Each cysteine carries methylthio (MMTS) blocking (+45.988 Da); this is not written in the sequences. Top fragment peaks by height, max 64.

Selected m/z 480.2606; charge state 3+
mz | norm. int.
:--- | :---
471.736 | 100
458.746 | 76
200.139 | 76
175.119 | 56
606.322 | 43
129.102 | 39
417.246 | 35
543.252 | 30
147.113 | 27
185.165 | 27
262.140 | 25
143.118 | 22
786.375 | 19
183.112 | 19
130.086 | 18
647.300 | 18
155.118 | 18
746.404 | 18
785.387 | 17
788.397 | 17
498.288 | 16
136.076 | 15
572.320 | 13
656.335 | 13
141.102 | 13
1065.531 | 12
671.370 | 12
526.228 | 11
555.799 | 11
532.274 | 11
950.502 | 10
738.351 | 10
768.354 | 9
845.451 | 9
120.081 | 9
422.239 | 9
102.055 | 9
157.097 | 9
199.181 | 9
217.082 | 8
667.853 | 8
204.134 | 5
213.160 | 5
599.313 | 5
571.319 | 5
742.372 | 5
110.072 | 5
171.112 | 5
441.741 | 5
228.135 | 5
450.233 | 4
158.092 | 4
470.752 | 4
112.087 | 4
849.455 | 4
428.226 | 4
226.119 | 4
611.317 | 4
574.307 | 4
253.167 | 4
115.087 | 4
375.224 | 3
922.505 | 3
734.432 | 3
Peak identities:
147.11,y1+ +K
262.14,y2+ +D
375.22,y3+ +I
441.74,y7++
498.29,y8++ +L
555.80,y9++ +D
606.32,y10++ +T
228.14,b2+ +NI
129.10,y1-H2O+
130.09,y1-NH3+
200.14,a2+
110.07,imm H
112.09,imm R-NH3
What it could be:
* NITDLHRDVIDK, probability 99%
Modified residues: none | Elemental formula: C61H103N19O21 | Explained intensity: 27% | Cleavages seen: 7 of 11 | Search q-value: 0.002 | Source protein: Isoleucine--tRNA ligase, cytoplasmic (ILS1, P09436) | Residues: 496-507 | Taxon: Saccharomyces cerevisiae | Neutral mass: 1437.760 Da

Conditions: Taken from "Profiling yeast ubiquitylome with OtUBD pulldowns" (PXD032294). organism=Saccharomyces cerevisiae. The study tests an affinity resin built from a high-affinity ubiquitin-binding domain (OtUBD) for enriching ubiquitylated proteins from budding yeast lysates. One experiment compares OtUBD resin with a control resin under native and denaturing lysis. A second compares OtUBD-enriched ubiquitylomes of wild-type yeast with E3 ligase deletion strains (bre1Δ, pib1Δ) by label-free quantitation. Conditions of this sample: material: whole cell lysate, affinity pulldown eluate; medium: YPD; time: mid-exponential phase. Proteins were proteolysed with trypsin. The experiment used Q Exactive as its mass spectrometer.